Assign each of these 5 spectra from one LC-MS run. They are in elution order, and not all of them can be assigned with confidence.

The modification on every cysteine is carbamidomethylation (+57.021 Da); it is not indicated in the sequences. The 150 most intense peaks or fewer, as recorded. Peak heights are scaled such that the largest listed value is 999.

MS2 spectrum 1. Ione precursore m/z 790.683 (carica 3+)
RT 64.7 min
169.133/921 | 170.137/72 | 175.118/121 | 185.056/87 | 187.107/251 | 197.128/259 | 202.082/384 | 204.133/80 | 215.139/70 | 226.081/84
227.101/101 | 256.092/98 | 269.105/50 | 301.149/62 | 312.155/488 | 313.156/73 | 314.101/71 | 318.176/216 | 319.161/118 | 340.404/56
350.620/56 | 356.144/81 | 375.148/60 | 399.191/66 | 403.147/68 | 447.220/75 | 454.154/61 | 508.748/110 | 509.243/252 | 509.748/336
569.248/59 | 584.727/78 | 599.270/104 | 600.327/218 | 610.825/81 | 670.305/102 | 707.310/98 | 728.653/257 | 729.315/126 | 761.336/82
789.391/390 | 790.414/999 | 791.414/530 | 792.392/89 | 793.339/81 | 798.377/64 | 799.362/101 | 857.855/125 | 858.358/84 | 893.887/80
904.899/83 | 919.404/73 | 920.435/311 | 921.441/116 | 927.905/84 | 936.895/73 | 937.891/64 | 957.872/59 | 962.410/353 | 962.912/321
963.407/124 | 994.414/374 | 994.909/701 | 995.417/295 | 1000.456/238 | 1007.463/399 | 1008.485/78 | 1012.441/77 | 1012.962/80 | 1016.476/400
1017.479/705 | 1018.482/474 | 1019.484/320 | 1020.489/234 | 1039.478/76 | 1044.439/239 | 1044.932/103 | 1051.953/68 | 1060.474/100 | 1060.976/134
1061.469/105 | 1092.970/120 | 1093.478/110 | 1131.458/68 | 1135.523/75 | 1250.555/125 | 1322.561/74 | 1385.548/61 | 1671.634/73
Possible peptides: {"SVPVDSAEAQSGGM(ox)PEETLENGK with a sodium ion in place of a proton (+21.982 Da); the site is not settled": "weak, 40%"}
Peak assignments:
187.107,b2
204.133,y2
301.149,y3-17
318.176,y3
447.220,y4
508.748,y9(2+)
728.653,y21(3+)
857.855,y16(2+)
858.358,y16(2+) M+1
904.899,y18-64(2+)
927.905,y18-18(2+)
936.895,y18(2+)
962.410,y19-64(2+)
962.912,y19-64(2+) M+1
963.407,y19-64(2+) M+2
994.414,y19(2+)
994.909,y19(2+) M+1
995.417,y19(2+) M+2
1016.476,y9

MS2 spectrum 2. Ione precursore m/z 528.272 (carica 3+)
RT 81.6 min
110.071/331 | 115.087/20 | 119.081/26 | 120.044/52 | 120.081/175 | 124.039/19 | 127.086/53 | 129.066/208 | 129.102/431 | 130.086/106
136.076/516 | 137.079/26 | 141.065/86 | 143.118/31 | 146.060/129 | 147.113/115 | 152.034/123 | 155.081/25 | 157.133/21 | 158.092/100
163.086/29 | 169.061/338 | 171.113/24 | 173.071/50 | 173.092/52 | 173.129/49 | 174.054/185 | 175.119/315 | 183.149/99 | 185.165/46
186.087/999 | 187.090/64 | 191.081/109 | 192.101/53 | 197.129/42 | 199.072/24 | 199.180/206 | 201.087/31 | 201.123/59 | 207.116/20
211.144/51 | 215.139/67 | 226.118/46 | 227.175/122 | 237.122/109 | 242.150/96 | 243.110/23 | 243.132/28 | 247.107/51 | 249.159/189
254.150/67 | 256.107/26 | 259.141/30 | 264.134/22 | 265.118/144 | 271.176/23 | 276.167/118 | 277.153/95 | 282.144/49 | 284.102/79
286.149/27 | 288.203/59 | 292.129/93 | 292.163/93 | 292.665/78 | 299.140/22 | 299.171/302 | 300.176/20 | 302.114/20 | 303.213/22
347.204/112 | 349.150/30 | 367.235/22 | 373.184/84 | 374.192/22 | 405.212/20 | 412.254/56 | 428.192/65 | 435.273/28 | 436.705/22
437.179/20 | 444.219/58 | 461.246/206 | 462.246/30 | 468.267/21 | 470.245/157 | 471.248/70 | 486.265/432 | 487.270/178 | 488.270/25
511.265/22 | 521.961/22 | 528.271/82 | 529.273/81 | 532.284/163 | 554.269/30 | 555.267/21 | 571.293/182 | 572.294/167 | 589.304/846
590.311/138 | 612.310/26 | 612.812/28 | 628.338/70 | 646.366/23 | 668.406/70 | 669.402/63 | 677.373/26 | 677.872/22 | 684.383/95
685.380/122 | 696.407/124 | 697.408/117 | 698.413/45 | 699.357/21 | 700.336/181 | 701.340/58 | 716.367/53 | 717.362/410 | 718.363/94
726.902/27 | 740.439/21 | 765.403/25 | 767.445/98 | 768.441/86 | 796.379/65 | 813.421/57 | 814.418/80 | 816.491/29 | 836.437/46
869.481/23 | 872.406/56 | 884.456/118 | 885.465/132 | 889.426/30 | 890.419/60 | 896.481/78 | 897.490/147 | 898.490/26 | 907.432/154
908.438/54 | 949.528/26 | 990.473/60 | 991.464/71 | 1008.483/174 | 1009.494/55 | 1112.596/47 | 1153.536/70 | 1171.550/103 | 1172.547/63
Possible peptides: {"GQIIYTW(kyn)QGANATR": "strong, 90%"}
Calculated monoisotopic mass: 1581.7900 Da
Bond coverage: 12 of 13
Taxon: Mus musculus
Peak assignments:
129.066,int. GA
136.076,imm(Y)
137.079,imm(Y) M+1
155.081,int. AT-18
158.092,a2
169.061,b2-17
173.092,int. AT
175.119,y1
186.087,b2
187.090,b2 M+1
199.180,int. II-28
227.175,int. II
237.122,int. YT-28
242.150,int. QI
243.110,int. GAN
247.107,int. YT-18
249.159,int. IY-28
259.141,y2-17
264.134,int. TW(kyn)-28
265.118,int. YT
271.176,a3
276.167,y2
277.153,int. IY
282.144,b3-17
286.149,y6-18(2+)
292.129,int. TW(kyn)
299.171,b3
300.176,b3 M+1
347.204,y3
412.254,b4
444.219,y4-17
461.246,y4
462.246,y4 M+1
528.271,precursor(3+)
532.284,y5
571.293,y6-18
589.304,y6
590.311,y6 M+1
699.357,y12(2+)
700.336,y7-17
701.340,y7-17 M+1
717.362,y7
718.363,y7 M+1
889.426,y8-18
890.419,y8-17
907.432,y8
908.438,y8 M+1
990.473,y9-18
991.464,y9-17
1008.483,y9
1009.494,y9 M+1
1153.536,y10-18
1171.550,y10
1172.547,y10 M+1

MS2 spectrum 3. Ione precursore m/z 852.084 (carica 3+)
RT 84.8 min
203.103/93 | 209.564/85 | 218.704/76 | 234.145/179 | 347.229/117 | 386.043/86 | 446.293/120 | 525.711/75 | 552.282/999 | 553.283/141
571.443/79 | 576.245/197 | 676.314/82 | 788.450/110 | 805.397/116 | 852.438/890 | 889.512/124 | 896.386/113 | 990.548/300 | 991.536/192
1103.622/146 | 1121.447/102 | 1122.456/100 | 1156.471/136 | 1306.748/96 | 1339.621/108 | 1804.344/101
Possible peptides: {"SKAD(me)CPTM(ox)EAQTTLTTNDIVISK": "very weak, 30%", "SK(me)ADCPTM(ox)EAQTTLTTNDIVISK": "very weak, 10%"}
Peak assignments (top candidate):
234.145,y2
347.229,y3
446.293,y4
525.711,b9(2+)
576.245,b5
788.450,y7
889.512,y8
990.548,y9
1103.622,y10
1121.447,b10
1122.456,b10 M+1

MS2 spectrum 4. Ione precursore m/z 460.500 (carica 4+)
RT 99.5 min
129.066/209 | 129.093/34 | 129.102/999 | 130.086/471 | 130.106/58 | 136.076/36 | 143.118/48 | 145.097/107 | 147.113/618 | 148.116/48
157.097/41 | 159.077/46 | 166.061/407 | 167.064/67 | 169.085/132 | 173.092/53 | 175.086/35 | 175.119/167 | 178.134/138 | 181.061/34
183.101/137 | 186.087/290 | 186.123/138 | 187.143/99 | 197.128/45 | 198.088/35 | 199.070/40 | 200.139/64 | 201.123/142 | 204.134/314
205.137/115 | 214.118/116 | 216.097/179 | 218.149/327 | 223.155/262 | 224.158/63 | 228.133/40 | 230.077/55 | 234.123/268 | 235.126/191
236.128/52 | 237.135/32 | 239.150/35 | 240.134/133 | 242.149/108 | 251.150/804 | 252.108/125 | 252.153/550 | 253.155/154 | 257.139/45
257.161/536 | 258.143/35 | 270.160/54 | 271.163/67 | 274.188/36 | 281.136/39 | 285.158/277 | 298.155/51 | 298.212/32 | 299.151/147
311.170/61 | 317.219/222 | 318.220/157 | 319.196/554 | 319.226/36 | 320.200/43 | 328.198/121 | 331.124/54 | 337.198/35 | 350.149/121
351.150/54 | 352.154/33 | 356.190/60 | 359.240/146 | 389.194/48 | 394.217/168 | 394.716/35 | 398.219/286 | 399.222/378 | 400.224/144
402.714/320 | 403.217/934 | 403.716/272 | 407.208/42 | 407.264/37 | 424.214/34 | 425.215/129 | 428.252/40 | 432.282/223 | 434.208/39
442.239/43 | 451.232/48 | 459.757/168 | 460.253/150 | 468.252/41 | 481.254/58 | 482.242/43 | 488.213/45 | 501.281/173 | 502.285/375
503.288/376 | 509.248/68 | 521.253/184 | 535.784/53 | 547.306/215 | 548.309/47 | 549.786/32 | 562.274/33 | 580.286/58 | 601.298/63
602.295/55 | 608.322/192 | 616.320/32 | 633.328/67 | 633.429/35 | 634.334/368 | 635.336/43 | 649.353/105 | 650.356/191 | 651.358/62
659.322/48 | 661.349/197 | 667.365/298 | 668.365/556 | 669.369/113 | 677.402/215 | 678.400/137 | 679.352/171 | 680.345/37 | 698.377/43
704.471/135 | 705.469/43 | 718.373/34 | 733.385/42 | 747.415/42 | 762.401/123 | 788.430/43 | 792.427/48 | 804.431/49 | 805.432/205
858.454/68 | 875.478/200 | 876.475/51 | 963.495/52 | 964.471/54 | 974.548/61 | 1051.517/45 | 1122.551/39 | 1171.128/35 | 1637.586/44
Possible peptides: {"AGGVASGLNHVLTNDLTAK as its M+1 isotope": "very strong, 99%"}
Calculated monoisotopic mass: 1836.9694 Da
Bond coverage: 14 of 18
Taxon: Mus musculus
Peak assignments:
129.066,b2
129.102,y1-18
130.086,y1-17
130.106,y1-18 M+1
147.113,y1
148.116,y1 M+1
186.087,b3
198.088,int. ASG-18
200.139,y2-18
201.123,y2-17
214.118,int. GGV
216.097,int. ASG
218.149,y2
228.133,int. GVA
240.134,int. VAS-18
257.161,a4
258.143,int. VAS
285.158,b4
319.196,y3
320.200,y3 M+1
328.198,a5
331.124,int. TND
356.190,b5
425.215,b6-18
428.252,int. VLTN
432.282,y4
547.306,y5
548.309,y5 M+1
661.349,y6
698.377,y13(2+)
733.385,y14-17(2+)
762.401,y7
858.454,y8-17
875.478,y8
876.475,y8 M+1
963.495,b11
974.548,y9

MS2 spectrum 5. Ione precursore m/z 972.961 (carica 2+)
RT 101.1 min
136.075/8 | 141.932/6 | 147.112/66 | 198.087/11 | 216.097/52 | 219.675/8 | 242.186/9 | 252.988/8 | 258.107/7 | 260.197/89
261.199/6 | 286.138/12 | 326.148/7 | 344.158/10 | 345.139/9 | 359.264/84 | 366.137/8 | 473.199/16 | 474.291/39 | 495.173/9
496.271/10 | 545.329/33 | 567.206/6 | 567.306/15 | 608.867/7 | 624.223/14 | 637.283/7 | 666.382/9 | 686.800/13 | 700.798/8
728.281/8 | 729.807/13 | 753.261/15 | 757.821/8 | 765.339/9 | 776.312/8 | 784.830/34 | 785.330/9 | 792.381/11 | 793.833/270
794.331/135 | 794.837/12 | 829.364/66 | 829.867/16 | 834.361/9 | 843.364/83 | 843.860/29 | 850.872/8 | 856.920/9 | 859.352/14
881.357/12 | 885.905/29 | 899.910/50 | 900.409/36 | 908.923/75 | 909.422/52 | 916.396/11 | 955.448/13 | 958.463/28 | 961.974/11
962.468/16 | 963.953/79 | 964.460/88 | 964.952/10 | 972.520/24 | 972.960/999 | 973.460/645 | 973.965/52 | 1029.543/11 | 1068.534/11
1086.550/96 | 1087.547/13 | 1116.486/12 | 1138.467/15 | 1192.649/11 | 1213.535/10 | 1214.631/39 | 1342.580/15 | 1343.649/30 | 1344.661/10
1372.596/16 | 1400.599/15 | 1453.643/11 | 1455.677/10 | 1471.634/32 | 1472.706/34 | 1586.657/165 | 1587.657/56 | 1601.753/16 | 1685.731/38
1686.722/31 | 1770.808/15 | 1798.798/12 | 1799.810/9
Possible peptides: {"GASQEEEKGAEYVADVLK with a sodium ion in place of a proton (+21.982 Da) (unlocalised)": "strong, 90%"}
Taxon: Mus musculus
Peak assignments:
136.075,imm(Y)
147.112,y1
198.087,b3-18
216.097,b3
242.186,y2-18
258.107,int. QE
260.197,y2
261.199,y2 M+1
286.138,int. VAD
326.148,b4-18
344.158,b4
345.139,int. SQE
359.264,y3
473.199,b5
474.291,y4
545.329,y5
624.223,b6
700.798,b13(2+)
753.261,b7
784.830,b15-18(2+)
785.330,b15-18(2+) M+1
792.381,y14-18(2+)
793.833,b15(2+)
794.331,b15(2+) M+1
794.837,b15(2+) M+2
834.361,b16-18(2+)
843.364,b16(2+)
843.860,b16(2+) M+1
856.920,y15-17(2+)
881.357,b8
899.910,b17(2+)
900.409,b17(2+) M+1
908.923,y16(2+)
909.422,y16(2+) M+1
963.953,precursor-18(2+)
964.460,precursor-18(2+) M+1
972.960,precursor(2+)
973.460,precursor(2+) M+1
973.965,precursor(2+) M+2
1138.467,b11
1192.649,y11
1372.596,a13
1400.599,b13
1453.643,b14-18
1455.677,y13-17
1471.634,b14
1472.706,y13
1586.657,b15
1587.657,b15 M+1
1601.753,y14
1685.731,b16
1686.722,b16 M+1
1770.808,a17
1798.798,b17
1799.810,b17 M+1

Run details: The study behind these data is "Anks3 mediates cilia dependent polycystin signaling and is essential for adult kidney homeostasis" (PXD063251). Organism(s): Mus musculus. Recorded for this sample: strain: Pkd1 flox/flox; Pax8rtTA; TetOCre; material: primary kidney cell culture; extract: anti-Anks3 immunoprecipitate, 75 kDa gel band. Proteins were subjected to digestion with trypsin. Acquisition was done on Q Exactive Plus.